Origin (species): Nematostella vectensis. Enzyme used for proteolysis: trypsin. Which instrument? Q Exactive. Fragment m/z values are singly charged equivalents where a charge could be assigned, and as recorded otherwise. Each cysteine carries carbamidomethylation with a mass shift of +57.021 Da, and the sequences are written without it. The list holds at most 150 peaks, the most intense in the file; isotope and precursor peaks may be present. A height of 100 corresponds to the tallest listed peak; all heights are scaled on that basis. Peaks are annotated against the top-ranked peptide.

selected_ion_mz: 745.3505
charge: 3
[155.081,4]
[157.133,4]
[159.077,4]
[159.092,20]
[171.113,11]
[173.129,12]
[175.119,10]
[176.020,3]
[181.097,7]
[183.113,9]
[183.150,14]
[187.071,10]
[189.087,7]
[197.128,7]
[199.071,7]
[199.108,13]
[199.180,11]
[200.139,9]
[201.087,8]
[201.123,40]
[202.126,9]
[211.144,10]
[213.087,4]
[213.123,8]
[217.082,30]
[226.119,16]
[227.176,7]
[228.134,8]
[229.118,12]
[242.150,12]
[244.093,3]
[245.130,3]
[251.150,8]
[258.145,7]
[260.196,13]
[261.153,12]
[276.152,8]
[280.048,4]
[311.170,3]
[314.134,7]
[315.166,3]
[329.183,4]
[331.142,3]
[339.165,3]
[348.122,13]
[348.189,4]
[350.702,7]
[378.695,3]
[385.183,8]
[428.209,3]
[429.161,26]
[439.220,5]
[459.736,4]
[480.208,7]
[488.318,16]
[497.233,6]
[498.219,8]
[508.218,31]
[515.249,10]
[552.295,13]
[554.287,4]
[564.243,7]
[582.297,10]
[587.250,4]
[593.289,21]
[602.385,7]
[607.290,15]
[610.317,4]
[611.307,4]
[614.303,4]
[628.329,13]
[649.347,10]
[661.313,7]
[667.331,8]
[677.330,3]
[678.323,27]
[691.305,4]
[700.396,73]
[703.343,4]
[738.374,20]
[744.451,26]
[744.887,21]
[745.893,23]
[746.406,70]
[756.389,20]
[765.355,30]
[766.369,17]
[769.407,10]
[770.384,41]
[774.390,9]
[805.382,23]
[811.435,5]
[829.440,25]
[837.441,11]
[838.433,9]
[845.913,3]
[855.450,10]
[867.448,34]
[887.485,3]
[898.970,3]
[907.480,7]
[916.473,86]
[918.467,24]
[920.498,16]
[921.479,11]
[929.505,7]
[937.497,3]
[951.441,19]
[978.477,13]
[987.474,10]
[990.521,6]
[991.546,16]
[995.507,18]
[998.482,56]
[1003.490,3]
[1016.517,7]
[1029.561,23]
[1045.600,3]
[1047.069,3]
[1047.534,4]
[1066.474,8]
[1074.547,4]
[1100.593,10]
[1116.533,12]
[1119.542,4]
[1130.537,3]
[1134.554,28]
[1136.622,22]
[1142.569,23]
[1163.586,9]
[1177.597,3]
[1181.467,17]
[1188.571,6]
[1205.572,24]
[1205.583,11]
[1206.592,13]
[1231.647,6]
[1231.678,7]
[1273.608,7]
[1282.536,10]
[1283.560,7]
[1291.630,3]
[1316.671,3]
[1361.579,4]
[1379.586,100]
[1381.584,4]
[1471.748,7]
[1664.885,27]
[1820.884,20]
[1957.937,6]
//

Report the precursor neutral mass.
Mass (neutral) 2233.030 Da, computed as (m/z − 1.00728) × 3.

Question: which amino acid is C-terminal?
Lysine, i.e. K.

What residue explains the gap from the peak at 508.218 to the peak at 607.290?
For a gap of 99.072, the match is valine (V), with residue mass 99.068.

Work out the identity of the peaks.
159.092 [imm W] | 242.150 [b2] | 258.145 [internal-SAV] | 261.153 [y2] | 311.170 [internal-SLQ-H2O] | 314.134 [internal-PTD] | 329.183 [internal-SLQ] | 331.142 [internal-AVC] | 348.189 [y3] | 428.209 [b4] | 429.161 [internal-PTDD] | 497.233 [b5-H2O] | 498.219 [b5-NH3] | 508.218 [y4] | 515.249 [b5] | 607.290 [y5] | 610.317 [b6-H2O] | 611.307 [b6-NH3] | 628.329 [b6] | 678.323 [y6] | 738.374 [b7-H2O] | 756.389 [b7] | 765.355 [y7] | 837.441 [b8-H2O] | 838.433 [b8-NH3] | 855.450 [b8] | 951.441 [y8] | 1066.474 [y9] | 1282.536 [y11] | 1361.579 [y12-H2O] | 1379.586 [y12]

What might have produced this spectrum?
QLADSLQVPTDDWSAVCSNK, 99%

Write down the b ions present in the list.
b2, b4, b5, b6, b7 and b8.

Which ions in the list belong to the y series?
y2, y3, y4, y5, y6, y7, y8, y9, y11 and y12.

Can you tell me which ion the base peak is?
m/z 1379.586 is y12: the last 12 residues (PTDDWSAVCSNK), charge 1+.